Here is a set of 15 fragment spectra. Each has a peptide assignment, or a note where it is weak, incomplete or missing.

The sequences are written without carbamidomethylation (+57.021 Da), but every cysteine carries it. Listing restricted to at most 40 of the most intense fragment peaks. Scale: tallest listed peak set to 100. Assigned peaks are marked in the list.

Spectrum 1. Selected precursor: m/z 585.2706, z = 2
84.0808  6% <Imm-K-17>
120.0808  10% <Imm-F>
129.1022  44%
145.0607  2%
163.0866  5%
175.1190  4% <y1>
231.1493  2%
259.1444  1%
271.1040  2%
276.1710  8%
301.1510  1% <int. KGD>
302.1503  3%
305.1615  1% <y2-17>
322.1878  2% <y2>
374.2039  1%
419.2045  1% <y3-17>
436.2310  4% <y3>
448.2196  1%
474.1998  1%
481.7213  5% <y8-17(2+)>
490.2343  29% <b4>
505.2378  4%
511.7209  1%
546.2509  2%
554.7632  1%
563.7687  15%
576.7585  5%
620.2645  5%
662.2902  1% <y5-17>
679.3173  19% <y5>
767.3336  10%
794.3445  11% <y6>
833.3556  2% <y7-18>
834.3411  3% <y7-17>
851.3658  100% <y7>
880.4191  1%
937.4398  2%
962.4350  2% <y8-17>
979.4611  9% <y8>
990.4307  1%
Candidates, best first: {"(+42.01)-FKGDNENFR at M+1": "90%"}
Precursor neutral mass: 1168.527 Da (M+1 peak)

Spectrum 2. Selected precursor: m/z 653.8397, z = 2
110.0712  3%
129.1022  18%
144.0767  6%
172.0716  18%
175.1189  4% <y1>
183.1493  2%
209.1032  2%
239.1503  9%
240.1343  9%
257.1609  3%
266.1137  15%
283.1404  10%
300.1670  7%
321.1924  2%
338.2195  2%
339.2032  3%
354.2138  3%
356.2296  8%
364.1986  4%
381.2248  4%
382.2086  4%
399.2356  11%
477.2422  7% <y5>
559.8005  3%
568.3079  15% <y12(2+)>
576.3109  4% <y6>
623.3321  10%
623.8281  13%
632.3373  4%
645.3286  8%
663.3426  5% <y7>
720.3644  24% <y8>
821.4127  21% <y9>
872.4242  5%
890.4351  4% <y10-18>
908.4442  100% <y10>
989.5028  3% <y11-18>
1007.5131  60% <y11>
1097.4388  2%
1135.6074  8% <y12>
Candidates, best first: {"(+42.01)-Q(+0.98)KVSTGSVGSSAR": "80%", "(+42.01)-QKVSTGSVGSSAR at M+1": "5%"}
Precursor neutral mass: 1305.665 Da

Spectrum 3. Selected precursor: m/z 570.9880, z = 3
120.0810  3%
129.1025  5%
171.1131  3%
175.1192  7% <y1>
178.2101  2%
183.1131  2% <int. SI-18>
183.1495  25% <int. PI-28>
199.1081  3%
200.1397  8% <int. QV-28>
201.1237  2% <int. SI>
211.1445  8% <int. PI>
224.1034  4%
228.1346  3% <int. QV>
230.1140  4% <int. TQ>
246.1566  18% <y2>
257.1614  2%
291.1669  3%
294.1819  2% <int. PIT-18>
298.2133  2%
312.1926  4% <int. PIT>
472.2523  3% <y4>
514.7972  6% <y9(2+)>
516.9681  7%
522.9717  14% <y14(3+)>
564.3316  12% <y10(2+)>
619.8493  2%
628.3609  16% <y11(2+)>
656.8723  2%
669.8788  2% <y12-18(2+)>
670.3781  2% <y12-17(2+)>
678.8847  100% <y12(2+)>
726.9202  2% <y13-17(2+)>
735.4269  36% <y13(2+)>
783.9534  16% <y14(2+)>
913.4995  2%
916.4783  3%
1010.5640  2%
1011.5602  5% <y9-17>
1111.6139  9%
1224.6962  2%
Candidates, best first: {"(+42.01)-TPITQVSSIRIPEAR at M+1": "90%"}
Precursor neutral mass: 1709.942 Da (M+1 peak)

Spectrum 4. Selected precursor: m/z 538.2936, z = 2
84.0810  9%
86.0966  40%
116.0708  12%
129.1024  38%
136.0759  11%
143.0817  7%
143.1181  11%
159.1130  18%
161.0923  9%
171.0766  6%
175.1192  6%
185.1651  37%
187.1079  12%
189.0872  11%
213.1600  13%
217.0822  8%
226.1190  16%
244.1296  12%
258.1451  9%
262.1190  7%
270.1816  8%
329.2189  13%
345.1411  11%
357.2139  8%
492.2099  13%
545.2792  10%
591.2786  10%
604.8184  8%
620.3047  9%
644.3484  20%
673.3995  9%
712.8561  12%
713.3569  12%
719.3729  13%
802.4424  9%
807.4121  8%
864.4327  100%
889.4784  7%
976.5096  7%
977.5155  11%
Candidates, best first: no confident match
Precursor neutral mass: 1074.573 Da

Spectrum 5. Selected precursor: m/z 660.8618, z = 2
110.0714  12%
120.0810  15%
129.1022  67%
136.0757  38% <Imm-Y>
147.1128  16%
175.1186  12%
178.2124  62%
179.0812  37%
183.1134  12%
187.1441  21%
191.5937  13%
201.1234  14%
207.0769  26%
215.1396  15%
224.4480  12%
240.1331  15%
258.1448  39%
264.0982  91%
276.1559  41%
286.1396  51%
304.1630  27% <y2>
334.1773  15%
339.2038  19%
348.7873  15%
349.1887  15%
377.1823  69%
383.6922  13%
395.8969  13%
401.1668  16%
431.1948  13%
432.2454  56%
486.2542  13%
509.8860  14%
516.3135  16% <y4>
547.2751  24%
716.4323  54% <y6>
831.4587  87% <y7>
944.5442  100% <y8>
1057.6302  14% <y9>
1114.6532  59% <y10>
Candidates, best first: {"(+42.01)-YGLIDSILVRE at M+1": "90%"}
Precursor neutral mass: 1319.709 Da (M+1 peak)

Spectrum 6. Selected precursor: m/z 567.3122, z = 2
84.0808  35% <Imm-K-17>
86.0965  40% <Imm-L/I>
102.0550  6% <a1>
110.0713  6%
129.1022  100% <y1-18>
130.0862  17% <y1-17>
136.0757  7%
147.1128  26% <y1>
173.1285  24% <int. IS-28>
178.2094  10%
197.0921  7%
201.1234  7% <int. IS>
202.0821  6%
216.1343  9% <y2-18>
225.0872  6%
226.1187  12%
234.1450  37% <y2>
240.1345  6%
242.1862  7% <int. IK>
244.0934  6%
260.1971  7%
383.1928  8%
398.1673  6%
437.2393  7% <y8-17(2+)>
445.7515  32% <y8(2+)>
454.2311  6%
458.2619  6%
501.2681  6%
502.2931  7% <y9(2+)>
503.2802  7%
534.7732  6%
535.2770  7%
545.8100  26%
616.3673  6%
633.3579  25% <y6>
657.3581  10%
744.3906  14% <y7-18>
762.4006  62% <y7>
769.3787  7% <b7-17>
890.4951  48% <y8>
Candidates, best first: {"(+42.01)-SIKEANTISK at M+1": "90%"}
Precursor neutral mass: 1132.610 Da (M+1 peak)

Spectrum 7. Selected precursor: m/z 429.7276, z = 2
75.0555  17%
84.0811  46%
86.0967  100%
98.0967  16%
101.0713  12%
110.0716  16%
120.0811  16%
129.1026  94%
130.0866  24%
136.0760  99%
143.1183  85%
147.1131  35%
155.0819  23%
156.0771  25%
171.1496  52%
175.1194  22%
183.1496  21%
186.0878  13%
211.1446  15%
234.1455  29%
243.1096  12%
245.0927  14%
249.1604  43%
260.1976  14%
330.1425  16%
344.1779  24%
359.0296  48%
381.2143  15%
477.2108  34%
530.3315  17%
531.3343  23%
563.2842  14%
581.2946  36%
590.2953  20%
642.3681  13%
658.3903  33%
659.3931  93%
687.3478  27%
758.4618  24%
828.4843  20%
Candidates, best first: no reliable match
Precursor neutral mass: 857.441 Da

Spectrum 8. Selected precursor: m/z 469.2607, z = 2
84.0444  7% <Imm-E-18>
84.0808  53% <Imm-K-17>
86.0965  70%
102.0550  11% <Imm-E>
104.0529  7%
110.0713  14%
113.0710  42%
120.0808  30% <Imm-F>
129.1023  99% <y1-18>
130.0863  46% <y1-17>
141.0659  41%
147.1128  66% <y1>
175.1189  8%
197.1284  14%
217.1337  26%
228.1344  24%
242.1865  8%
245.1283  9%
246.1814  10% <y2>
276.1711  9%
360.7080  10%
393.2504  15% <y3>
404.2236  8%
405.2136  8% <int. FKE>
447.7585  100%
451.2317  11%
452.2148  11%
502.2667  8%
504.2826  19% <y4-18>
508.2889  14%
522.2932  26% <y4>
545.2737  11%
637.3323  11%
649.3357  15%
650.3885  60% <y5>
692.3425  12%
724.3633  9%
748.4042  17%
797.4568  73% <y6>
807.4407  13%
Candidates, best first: {"(+42.01)-PFKEFVK at M+1": "90%"}
Precursor neutral mass: 936.507 Da (M+1 peak)

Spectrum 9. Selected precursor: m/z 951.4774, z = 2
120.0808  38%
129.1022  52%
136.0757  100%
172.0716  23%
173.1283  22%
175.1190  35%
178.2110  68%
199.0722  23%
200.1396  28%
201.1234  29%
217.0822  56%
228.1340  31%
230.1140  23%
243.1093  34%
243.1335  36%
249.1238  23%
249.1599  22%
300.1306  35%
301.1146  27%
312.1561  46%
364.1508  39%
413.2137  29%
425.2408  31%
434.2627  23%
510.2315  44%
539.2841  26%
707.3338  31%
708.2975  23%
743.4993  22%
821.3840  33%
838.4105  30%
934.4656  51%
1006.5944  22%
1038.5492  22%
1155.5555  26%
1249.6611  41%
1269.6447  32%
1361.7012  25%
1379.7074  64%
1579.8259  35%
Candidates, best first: no reliable match
Precursor neutral mass: 1900.940 Da

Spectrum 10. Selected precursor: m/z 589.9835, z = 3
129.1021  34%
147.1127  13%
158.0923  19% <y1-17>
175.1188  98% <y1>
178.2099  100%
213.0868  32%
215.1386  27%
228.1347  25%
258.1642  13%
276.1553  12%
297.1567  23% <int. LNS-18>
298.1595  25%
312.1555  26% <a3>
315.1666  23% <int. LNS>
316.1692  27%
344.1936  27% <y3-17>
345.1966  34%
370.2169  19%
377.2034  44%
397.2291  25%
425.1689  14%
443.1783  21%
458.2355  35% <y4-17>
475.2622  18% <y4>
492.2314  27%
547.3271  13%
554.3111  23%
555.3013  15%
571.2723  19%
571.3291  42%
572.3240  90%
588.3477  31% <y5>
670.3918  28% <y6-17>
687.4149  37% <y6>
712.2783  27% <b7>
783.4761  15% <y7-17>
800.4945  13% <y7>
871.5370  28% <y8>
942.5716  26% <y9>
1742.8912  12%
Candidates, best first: {"(-18.01)-EDIEGDALAALVLNSVR at M+1": "99%"}
Precursor neutral mass: 1766.929 Da (M+1 peak)

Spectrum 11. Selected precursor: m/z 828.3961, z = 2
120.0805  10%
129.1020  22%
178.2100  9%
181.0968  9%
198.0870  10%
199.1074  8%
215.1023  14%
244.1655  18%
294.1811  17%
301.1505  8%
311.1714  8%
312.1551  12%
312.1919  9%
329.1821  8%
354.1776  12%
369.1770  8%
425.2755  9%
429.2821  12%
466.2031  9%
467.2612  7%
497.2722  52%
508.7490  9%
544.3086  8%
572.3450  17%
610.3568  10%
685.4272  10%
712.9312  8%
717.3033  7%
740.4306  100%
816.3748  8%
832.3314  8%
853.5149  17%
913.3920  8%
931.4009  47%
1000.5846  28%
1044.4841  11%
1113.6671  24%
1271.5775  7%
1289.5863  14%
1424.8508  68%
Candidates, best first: unidentified
Precursor neutral mass: 1654.778 Da

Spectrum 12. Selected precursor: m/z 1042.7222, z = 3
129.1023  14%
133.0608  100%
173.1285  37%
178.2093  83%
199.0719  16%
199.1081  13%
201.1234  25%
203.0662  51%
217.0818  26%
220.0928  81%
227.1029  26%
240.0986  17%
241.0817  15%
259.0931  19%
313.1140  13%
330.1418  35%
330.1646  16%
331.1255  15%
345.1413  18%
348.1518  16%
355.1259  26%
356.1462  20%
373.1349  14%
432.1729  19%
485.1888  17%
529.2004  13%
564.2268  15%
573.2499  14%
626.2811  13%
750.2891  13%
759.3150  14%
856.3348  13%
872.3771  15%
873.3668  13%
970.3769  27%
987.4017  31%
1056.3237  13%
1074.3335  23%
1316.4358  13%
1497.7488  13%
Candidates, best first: unknown
Precursor neutral mass: 3125.145 Da

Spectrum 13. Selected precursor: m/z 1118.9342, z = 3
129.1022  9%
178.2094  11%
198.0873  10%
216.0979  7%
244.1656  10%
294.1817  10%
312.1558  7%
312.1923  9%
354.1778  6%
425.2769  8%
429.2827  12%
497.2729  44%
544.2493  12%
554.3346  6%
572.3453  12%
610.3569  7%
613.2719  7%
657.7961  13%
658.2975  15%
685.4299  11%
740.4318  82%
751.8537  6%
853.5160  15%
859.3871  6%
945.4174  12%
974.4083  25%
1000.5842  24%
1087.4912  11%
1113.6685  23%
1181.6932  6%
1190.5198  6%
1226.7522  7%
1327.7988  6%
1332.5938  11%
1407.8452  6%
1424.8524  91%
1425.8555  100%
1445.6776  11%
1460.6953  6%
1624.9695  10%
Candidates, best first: none found
Precursor neutral mass: 3353.781 Da

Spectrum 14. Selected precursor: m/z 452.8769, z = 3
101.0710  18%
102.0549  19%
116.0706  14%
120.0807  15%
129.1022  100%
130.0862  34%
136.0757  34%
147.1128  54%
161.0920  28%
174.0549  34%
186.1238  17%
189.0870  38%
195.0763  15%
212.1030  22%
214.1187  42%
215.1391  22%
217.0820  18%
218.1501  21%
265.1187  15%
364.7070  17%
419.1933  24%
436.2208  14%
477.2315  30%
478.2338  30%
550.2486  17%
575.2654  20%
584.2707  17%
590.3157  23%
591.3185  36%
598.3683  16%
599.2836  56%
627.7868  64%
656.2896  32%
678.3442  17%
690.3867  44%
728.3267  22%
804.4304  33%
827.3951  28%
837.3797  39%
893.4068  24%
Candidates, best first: not identified
Precursor neutral mass: 1355.609 Da

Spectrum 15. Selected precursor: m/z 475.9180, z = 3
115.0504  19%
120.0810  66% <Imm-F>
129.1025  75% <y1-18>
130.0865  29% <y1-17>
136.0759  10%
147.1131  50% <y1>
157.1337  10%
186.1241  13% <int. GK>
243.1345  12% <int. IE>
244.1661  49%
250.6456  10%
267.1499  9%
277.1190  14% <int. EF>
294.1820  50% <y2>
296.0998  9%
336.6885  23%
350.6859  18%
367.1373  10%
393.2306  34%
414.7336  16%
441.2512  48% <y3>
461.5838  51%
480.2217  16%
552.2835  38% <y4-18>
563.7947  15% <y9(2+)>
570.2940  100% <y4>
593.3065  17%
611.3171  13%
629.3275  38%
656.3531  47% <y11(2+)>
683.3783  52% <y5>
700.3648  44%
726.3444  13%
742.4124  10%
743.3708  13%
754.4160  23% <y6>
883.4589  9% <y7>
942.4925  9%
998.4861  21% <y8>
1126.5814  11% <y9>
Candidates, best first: {"(+42.01)-AGKKDEAIEFFK at M+1": "90%"}
Precursor neutral mass: 1424.732 Da (M+1 peak)

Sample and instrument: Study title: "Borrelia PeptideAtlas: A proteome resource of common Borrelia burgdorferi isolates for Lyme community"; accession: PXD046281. The sample under study is from Borreliella burgdorferi.